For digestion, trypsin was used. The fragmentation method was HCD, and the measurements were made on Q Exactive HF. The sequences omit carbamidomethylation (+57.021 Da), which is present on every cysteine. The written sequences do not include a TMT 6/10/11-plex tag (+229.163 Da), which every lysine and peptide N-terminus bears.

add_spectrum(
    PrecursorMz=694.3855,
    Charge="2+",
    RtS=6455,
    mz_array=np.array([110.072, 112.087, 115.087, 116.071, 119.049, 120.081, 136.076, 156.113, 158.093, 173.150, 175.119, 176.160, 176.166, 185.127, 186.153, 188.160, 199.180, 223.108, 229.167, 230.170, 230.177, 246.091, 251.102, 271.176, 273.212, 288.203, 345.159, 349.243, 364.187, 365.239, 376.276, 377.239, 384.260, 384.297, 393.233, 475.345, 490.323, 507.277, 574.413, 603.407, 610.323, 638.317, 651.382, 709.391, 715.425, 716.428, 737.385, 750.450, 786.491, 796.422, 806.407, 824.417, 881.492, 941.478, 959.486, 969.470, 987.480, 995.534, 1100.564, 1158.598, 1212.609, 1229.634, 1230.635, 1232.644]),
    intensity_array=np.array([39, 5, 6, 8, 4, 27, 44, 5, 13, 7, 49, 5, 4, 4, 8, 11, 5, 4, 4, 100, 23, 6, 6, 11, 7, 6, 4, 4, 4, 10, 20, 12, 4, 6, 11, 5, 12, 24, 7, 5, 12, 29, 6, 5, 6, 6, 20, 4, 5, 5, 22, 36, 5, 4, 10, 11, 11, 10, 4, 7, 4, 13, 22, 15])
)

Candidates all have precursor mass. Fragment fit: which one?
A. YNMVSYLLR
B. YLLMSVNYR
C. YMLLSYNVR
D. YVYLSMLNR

A

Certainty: confident
Annotation: 112.087 (immonium R-NH3); 136.076 (immonium Y); 158.093 (y1-NH3); 175.119 (y1); 223.108 (internal SY-CO); 230.170 (whole tag); 246.091 (internal NM); 251.102 (internal SY); 271.176 (y2-NH3); 288.203 (y2); 345.159 (internal NMV); 364.187 (internal SYL); 365.239 (a1); 384.260 (y3-NH3); 393.233 (b1); 507.277 (b2); 610.323 (a3); 638.317 (b3); 651.382 (y5); 709.391 (a4); 737.385 (b4); 750.450 (y6); 796.422 (a5); 806.407 (b5-H2O); 824.417 (b5); 881.492 (y7); 959.486 (a6); 969.470 (b6-H2O); 987.480 (b6); 995.534 (y8); 1100.564 (b7)